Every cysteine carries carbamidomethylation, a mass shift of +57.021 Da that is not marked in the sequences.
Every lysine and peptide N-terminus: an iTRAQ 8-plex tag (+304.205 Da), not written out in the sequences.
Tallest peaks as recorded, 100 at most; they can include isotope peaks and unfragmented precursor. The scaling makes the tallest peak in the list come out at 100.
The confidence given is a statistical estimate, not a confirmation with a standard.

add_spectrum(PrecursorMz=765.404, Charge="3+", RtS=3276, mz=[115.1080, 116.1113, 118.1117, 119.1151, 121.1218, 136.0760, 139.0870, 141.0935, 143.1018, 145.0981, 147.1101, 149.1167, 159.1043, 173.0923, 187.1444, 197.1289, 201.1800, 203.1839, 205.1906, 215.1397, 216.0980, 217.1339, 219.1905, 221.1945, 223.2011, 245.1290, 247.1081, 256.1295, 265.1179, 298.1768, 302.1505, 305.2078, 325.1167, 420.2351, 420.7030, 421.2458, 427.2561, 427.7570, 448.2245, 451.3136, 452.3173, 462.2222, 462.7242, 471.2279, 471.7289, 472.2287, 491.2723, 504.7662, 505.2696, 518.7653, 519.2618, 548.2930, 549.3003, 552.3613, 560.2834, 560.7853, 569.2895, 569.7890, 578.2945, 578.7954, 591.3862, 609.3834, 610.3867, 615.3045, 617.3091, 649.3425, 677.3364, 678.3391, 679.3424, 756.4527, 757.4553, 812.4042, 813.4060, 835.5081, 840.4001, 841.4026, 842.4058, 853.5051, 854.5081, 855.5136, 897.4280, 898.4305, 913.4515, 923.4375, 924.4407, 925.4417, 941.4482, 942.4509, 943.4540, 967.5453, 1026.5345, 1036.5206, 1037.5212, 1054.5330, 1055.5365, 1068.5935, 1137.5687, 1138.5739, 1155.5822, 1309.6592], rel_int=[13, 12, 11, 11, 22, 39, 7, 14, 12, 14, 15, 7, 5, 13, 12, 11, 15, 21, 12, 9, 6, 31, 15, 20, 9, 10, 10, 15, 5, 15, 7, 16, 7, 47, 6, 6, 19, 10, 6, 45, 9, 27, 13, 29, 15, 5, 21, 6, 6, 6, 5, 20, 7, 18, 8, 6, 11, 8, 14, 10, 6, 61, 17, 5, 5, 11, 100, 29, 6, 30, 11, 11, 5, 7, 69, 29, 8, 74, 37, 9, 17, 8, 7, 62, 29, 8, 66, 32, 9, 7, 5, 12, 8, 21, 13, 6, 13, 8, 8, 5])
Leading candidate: DAGEYTITATNPFGTK
Match confidence: firm
PTMs: only the fixed ones
Bonds covered: 15 of 15
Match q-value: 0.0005
Measured neutral mass: 2293.190 Da
Residues whose order the peaks leave open: none
Peak assignments: 451.3136 y1, 552.3613 y2, 609.3834 y3, 756.4527 y4, 853.5051 y5, 427.2561 y5 2+, 967.5453 y6, 1068.5935 y7, 420.2351 b1, 491.2723 b2, 548.2930 b3, 677.3364 b4, 840.4001 b5, 941.4482 b6, 1054.5330 b7, 1155.5822 b8, 923.4375 b6-H2O, 1036.5206 b7-H2O, 1137.5687 b8-H2O, 1309.6592 b10-H2O, 649.3425 a4, 812.4042 a5, 913.4515 a6, 1026.5345 a7, 145.0981 internal TA-CO, 173.0923 internal TA, 187.1444 internal TI-CO, 197.1289 internal TI-H2O, 215.1397 internal TI, 216.0980 internal TN, 217.1339 internal PF-CO, 245.1290 internal PF, 247.1081 internal YT-H2O, 265.1179 internal YT, 302.1505 internal PFG, 136.0760 immonium Y, 115.1080 tag reporter, 116.1113 tag reporter, 118.1117 tag reporter, 119.1151 tag reporter, 121.1218 tag reporter, 427.7570 y5 2+ isotope, 452.3173 y1 isotope, 549.3003 b3 isotope, 610.3867 y3 isotope, 678.3391 b4 isotope, 679.3424 b4 2nd isotope, 757.4553 y4 isotope, 813.4060 a5 isotope, 841.4026 b5 isotope, 842.4058 b5 2nd isotope, 854.5081 y5 isotope, 855.5136 y5 2nd isotope, 924.4407 b6-H2O isotope, 925.4417 b6-H2O 2nd isotope, 942.4509 b6 isotope, 943.4540 b6 2nd isotope, 1037.5212 b7-H2O isotope, 1055.5365 b7 isotope, 1138.5739 b8-H2O isotope

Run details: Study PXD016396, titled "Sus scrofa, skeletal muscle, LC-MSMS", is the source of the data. Biological source: Sus scrofa domesticus. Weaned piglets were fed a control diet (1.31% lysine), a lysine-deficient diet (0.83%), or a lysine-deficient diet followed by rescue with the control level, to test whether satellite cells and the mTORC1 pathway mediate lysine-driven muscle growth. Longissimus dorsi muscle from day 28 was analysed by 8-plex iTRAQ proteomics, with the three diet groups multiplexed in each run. Digestion enzyme: trypsin. Acquisition details: instrument Orbitrap Fusion, fragmentation HCD.